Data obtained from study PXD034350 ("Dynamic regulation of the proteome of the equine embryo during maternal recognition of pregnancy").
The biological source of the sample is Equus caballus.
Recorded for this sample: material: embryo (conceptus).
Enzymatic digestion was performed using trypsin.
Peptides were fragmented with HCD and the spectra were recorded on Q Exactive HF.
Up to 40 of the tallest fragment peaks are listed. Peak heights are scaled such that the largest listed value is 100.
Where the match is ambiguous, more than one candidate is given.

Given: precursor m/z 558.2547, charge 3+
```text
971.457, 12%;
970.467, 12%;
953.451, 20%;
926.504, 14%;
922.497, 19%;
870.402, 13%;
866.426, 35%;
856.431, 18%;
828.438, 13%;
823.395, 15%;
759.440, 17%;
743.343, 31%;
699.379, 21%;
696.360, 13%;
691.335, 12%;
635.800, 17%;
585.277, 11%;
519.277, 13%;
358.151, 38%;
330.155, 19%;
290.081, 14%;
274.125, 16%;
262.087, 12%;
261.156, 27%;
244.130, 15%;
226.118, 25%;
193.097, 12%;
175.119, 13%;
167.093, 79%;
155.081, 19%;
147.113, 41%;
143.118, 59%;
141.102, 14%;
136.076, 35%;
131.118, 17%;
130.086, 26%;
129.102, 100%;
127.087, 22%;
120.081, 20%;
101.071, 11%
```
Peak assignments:
ion	m/z
y1-H2O	129.102
y1-NH3	130.086
immonium Y	136.076
y1	147.113
y2-H2O	244.130
b2	274.125
y4	519.277
y11²⁺	635.800
y7	866.426
y8	953.451
Candidate: IC(+57.02)EPGYSPSYKEDK (90%)
Theoretical neutral mass: 1671.7450 Da
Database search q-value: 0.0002
Measured neutral mass: 1671.742 Da
Order taken from the database: I1-C2, P4-Y6, P8-Y10, K11-D13